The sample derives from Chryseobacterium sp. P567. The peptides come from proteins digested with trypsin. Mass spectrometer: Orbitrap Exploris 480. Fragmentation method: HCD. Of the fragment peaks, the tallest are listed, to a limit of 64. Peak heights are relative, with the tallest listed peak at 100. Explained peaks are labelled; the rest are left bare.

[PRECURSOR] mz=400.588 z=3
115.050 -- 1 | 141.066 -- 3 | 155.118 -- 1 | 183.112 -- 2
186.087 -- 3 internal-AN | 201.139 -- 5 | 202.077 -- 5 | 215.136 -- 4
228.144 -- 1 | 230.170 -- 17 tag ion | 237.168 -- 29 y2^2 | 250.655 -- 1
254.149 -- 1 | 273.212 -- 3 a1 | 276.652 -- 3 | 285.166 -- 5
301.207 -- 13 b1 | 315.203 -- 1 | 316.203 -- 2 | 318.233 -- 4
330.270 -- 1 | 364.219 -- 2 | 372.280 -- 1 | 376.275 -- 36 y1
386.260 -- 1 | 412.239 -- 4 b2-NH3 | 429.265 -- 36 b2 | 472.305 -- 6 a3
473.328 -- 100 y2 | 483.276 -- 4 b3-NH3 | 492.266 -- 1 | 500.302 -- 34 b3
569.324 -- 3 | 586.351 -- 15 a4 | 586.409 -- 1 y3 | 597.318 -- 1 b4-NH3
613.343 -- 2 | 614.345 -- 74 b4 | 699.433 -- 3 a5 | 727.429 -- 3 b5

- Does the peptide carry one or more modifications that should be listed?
  Yes, a TMT 6/10/11-plex tag on the N-terminus and a TMT 6/10/11-plex tag on K7.

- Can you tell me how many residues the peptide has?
  Its length is 7 residues.

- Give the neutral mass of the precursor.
  1198.742 Da, the result of (m/z minus 1.00728) times 3.

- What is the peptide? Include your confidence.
  [+229.1629]-AQANIPK[+229.1629]
Confidence in the match: firm, 99%